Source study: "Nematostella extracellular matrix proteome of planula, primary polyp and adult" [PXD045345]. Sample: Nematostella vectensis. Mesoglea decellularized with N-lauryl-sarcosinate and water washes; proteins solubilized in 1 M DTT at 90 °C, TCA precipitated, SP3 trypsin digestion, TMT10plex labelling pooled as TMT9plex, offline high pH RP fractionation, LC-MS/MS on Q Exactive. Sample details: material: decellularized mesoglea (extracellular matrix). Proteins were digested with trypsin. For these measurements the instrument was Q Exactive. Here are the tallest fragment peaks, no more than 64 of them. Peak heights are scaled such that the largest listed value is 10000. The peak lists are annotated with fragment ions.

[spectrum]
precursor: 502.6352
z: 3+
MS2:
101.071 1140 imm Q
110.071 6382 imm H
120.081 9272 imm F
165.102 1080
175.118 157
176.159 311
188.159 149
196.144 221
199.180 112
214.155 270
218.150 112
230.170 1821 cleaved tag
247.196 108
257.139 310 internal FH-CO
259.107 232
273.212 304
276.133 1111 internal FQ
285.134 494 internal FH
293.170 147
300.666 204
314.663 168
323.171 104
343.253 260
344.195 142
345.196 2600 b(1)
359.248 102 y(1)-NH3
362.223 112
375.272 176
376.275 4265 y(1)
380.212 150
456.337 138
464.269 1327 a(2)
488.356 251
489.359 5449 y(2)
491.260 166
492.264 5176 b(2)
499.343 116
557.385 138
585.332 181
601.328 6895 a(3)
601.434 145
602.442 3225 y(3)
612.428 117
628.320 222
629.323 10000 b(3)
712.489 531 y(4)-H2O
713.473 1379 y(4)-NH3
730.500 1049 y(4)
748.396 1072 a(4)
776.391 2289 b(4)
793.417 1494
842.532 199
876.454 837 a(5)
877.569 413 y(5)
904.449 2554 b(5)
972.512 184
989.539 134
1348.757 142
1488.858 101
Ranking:
  [+229.1629]-DFHFQILK[+229.1629]: near certain, 99%
Mods: a TMT 6/10/11-plex tag on the N-terminus and a TMT 6/10/11-plex tag on K8
Elemental formula: C67[13C]8H114N14[15N]2O16
Matched intensity: 89%
Protein match: DUF885 domain-containing protein (NEMVEDRAFT_v1g216394, A7SRP1)
Location: 624-631
Organism: Nematostella vectensis
Observed mass: 1504.884 Da
Stretches of unproven order: none